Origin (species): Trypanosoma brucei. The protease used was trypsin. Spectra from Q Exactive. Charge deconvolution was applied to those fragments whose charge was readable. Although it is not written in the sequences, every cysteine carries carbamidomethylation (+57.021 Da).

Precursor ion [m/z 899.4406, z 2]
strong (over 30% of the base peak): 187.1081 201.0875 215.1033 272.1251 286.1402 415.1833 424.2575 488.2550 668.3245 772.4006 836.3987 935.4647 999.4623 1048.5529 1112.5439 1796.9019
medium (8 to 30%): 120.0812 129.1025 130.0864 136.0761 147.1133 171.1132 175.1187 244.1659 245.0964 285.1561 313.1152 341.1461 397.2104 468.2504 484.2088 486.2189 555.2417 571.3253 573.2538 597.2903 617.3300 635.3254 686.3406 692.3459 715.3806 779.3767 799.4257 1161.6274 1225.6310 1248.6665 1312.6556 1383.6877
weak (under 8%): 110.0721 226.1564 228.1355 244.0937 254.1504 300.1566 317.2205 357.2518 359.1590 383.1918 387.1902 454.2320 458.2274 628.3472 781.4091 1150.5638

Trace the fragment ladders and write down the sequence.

The neutral mass is 1796.867 Da for the 2+ precursor at m/z 899.4406.

y series read C-terminus first; origin at water plus a proton (19.018):
y1 147.1133: +128.0955 = K
y2 244.1659: +97.0526 = P
y4 488.2550: +244.0891 = a gap that fits D + E, or M(+15.99) + P (order open)
y5 635.3254: +147.0704 = F
y6 692.3459: +57.0205 = G
y7 779.3767: +87.0308 = S
y8 836.3987: +57.0220 = G
y9 999.4623: +163.0636 = Y
y10 1112.5439: +113.0816 = L/I
y11 1225.6310: +113.0871 = L/I
y12 1312.6556: +87.0246 = S
From the last y ion to the intact peptide (MH+): 485.22 = residues left unassigned

In the b series, reading runs from the N-terminus and begins at a proton (1.007):
b2 215.1033: +214.0960 = a gap that fits D + V (order open)
b3 286.1402: +71.0369 = A
b4 415.1833: +129.0431 = E
b5 486.2189: +71.0356 = A
b6 573.2538: +87.0349 = S
b7 686.3406: +113.0868 = L/I
b8 799.4257: +113.0851 = L/I

Reading, N- to C-terminus: [214.0960]AEASLLYGSGF[244.0891]PK (unresolved stretches are given as masses). L is written for L/I.

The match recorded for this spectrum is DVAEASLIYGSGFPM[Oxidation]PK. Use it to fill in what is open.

- DV: calculated 214.095, observed 214.0960
- PM[Oxidation]: calculated 244.088, observed 244.0891
Whole peptide: calculated 1796.865 Da, measured 1796.867.

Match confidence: 0.99
Assigned peaks:
147.1133  y1
244.1659  y2
488.2550  y4
635.3254  y5
692.3459  y6
779.3767  y7
836.3987  y8
999.4623  y9
1112.5439  y10
1225.6310  y11
1312.6556  y12
215.1033  b2
286.1402  b3
415.1833  b4
486.2189  b5
573.2538  b6
686.3406  b7
799.4257  b8
129.1025  y1-H2O
130.0864  y1-NH3
226.1564  y2-H2O
424.2575  y4-CH4SO
571.3253  y5-CH4SO
628.3472  y6-CH4SO
715.3806  y7-CH4SO
772.4006  y8-CH4SO
935.4647  y9-CH4SO
1048.5529  y10-CH4SO
1161.6274  y11-CH4SO
1248.6665  y12-CH4SO
555.2417  b6-H2O
668.3245  b7-H2O
781.4091  b8-H2O
187.1081  a2
387.1902  a4
458.2274  a5
171.1132  internal VA
201.0875  internal AE
245.0964  internal PM[Oxidation]
272.1251  internal AEA
300.1566  internal VAE
359.1590  internal AEAS
120.0812  imm F
136.0761  imm Y